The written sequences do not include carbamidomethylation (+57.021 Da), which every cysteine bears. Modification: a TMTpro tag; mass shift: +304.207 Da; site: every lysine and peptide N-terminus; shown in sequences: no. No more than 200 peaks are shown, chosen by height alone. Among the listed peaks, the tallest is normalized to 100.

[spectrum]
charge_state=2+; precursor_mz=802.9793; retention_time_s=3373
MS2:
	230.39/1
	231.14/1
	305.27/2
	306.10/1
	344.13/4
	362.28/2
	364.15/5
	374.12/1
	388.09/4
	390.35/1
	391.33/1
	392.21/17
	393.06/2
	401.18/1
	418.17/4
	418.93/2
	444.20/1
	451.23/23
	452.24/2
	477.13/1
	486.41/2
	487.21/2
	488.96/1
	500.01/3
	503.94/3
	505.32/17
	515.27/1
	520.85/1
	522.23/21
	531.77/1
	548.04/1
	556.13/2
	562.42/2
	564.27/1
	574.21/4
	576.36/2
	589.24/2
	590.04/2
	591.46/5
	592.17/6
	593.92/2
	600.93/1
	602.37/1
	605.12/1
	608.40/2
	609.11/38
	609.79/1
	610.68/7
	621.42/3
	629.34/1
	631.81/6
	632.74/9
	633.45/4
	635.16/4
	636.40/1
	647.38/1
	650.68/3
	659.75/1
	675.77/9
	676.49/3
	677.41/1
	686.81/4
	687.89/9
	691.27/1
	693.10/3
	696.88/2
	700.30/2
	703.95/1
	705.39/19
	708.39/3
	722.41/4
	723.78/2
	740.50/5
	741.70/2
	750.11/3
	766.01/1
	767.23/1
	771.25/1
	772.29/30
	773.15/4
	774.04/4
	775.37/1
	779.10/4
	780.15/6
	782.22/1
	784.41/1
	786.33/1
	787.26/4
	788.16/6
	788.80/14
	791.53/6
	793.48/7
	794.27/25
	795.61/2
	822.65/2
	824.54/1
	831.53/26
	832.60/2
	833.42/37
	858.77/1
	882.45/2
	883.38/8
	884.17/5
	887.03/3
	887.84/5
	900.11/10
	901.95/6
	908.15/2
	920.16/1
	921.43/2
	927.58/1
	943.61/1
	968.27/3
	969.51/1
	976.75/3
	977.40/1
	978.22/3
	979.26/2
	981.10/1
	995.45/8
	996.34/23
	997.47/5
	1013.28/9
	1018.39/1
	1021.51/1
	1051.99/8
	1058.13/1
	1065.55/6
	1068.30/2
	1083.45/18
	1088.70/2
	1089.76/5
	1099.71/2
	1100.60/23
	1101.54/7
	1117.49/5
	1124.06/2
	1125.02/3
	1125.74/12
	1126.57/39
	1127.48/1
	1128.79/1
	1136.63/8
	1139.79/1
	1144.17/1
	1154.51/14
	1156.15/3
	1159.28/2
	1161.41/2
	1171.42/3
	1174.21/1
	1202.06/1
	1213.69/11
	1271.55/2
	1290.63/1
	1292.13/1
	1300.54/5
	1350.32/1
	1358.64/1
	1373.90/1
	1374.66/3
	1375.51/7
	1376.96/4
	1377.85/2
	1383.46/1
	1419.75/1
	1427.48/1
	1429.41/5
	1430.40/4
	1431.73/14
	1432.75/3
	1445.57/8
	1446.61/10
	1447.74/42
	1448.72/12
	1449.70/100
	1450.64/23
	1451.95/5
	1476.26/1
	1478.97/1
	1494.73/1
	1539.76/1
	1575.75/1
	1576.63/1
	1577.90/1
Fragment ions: y1 451.23, y2 522.23, y3 609.11, y4 772.29, y5 900.11, y6 1013.28, y7 1100.60, y8 1213.69, b1 392.21, b2 505.32, b4 705.39, b5 833.42, b6 996.34, b7 1083.45, b8 1154.51, y5-H2O 882.45, y5-NH3 883.38, y6-H2O 995.45, b2-H2O 487.21, b3-H2O 574.21, b7-H2O 1065.55, b8-H2O 1136.63, a1 364.15, a8 1126.57, b1 M+1 393.06, y1 M+1 452.24, y4 M+1 773.15, b6 M+1 997.47, y7 M+1 1101.54
ID: SLSLQYSAK
Confidence: 99%
Alternative assignments: nothing close
Elemental formula: C60[13C]14H123N13[15N]4O21 | Monoisotopic mass: 1603.9431 Da | Precursor error: +0.6 ppm | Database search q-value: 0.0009 | Protein match: Titin (TTN, Q8WZ42) | Position in protein: 20862-20870 | Neutral mass: 1603.944 Da | Residues whose order the peaks leave open: none

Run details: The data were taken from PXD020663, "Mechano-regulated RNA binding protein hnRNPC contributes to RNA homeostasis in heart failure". The sample was sourced from Homo sapiens. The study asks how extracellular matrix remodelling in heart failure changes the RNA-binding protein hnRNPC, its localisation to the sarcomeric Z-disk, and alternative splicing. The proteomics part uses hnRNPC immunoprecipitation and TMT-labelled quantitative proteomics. The digest was prepared with trypsin. Setup: Orbitrap Fusion Lumos, CID. Fragment masses are of low resolution, good to about 0.5 m/z.